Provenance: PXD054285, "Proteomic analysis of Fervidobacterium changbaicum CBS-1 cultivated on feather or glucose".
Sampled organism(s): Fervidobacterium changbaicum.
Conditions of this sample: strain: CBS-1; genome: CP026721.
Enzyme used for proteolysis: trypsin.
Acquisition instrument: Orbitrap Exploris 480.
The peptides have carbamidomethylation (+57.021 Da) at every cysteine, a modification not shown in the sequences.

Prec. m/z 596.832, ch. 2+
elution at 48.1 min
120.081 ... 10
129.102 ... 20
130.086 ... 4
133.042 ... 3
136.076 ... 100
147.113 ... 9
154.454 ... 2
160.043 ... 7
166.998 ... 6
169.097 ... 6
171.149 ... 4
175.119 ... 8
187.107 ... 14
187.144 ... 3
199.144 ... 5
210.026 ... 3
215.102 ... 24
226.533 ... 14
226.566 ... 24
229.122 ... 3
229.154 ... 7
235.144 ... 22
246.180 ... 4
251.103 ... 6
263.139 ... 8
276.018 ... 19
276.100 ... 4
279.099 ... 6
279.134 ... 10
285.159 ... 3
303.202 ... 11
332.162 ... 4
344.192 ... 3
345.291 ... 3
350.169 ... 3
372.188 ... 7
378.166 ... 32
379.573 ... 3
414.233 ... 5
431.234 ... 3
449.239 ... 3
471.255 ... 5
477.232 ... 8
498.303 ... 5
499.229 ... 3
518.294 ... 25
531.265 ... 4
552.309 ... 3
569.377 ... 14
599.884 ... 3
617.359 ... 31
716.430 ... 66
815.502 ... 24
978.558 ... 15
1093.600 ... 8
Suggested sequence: VDYVVVSQGVK
Reliability: very strong, 99%
Mods: none | Elemental formula: C54H89N13O17 | Intensity explained: 73% | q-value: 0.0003 | Neutral mass: 1191.649 Da | Peptide ends: one end was not made by the enzyme
Annotation:
m/z 147.113: y1
m/z 246.180: y2
m/z 303.202: y3
m/z 518.294: y5
m/z 617.359: y6
m/z 716.430: y7
m/z 815.502: y8
m/z 978.558: y9
m/z 1093.600: y10
m/z 215.102: b2
m/z 378.166: b3
m/z 477.232: b4
m/z 129.102: y1-H2O
m/z 130.086: y1-NH3
m/z 229.154: y2-NH3
m/z 414.233: y4-NH3
m/z 187.107: a2
m/z 350.169: a3
m/z 449.239: a4
m/z 171.149: int. VV-CO
m/z 199.144: int. VV
m/z 235.144: int. YV-CO
m/z 251.103: int. DY-CO
m/z 263.139: int. YV
m/z 279.099: int. DY
m/z 372.188: int. VSQG
m/z 136.076: Y immonium